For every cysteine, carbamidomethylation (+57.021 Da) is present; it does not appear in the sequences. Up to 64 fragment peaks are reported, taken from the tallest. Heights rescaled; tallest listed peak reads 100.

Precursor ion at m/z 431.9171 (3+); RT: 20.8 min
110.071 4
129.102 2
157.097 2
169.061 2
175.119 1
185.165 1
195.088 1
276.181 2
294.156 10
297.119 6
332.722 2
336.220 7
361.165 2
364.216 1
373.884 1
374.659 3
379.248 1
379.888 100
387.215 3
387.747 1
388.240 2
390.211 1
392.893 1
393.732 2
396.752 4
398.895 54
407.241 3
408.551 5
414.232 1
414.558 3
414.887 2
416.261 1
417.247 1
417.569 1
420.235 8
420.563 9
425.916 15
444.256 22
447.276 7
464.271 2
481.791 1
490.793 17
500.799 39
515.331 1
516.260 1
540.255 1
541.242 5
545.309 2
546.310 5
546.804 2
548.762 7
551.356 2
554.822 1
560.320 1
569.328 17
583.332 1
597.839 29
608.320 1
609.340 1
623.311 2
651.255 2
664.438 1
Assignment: VGHLTDRVIQR
Posterior probability: 99%
Mods: none
Molecular formula: C55H96N20O16
Precursor error: -1.4 ppm
Explained intensity: 72%
Residues the ladder does not order: I9-Q10
Fragment annotation: y9³⁺ (379.888), y10³⁺ (398.895), y8²⁺ (500.799), y10²⁺ (597.839), y7²⁺ (444.256), y9²⁺ (569.328), precursor-H2O³⁺ (425.916), b3 (294.156), y5²⁺ (336.220), immonium H (110.071), b4 (407.241), b2 (157.097), y6²⁺ (393.732), a2 (129.102), b6 (623.311), b7²⁺ (390.211), y1 (175.119), a4 (379.248), y3 (416.261), y4 (515.331), b10²⁺ (560.320)

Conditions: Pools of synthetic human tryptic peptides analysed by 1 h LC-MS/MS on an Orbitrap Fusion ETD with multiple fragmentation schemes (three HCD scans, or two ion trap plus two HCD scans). Conditions of this sample: run type: standard. Fragmentation was done with HCD. Sample: chemically synthesised peptides.